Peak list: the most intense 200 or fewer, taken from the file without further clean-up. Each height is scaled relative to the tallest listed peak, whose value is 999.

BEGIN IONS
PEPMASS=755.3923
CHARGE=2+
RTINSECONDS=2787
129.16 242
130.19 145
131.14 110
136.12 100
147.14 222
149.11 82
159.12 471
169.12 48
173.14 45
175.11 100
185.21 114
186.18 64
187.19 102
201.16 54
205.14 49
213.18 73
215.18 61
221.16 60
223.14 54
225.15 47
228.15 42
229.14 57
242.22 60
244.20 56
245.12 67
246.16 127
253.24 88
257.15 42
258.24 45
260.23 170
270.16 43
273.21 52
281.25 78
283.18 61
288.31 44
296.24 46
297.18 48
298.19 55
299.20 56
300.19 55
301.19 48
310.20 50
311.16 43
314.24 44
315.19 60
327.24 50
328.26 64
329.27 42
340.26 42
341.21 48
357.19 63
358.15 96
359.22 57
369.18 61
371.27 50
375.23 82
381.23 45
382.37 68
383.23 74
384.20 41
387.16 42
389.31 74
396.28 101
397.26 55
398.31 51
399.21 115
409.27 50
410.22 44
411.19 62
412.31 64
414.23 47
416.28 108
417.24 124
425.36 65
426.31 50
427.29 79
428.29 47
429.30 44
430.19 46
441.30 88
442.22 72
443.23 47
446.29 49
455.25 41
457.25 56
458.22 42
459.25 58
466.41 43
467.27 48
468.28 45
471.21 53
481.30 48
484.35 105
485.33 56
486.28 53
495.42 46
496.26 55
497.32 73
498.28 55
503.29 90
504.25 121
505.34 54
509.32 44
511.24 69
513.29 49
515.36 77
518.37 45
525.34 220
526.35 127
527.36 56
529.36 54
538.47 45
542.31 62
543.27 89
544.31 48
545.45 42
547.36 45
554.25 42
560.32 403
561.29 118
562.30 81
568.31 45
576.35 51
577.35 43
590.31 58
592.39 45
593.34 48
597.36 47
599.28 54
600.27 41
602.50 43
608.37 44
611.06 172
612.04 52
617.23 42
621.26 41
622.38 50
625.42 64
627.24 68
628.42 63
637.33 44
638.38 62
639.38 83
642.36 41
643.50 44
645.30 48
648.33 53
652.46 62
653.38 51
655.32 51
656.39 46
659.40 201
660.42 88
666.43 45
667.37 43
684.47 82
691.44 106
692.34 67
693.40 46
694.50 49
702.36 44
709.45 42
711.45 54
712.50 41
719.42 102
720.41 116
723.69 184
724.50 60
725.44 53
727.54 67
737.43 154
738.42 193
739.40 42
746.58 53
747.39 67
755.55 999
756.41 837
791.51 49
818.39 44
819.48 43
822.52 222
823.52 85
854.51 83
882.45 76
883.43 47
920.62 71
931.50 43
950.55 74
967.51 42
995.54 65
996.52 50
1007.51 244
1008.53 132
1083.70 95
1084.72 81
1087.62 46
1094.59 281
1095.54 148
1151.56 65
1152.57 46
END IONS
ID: AAM(ox)HYEYIVGVIK
ID confidence: almost certain
Could also be: n/a
Elemental formula: C70H108N16O19S
Bond coverage: 10 of 12
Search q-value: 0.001
Protein: REH2 DRSM domain-containing protein (Tb03.26J7.370, Q580M1)
Residues: 1200-1212
Organism: Trypanosoma brucei
Matched peaks:
1094.59,b9
129.16,y1-18
147.14,y1
611.06,y10^2
260.23,y2
1095.54,b9 isotope
399.21,a4 or y4-17
416.28,y4
136.12,imm(Y)
1083.70,y9
1084.72,y9 isotope
427.29,b4
515.36,y5
882.45,b7
920.62,y8
995.54,b8
1151.56,b10
590.31,b5
746.58,parent-18^2
996.52,b8 isotope
409.27,b4-18
791.51,y7
883.43,b7 isotope
1152.57,b10 isotope

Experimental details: The sample originates from Trypanosoma brucei. The sample: strain: procyclic form 29-13; material: mitochondrial extract; extract: streptavidin pulldown of biotinylated proteins; genotype: RESC6-TurboID, RESC14 RNAi. Cleaved with trypsin. Tandem mass spectra were obtained on Orbitrap Fusion Lumos by means of HCD fragmentation. Fragment tolerance: 0.5 m/z.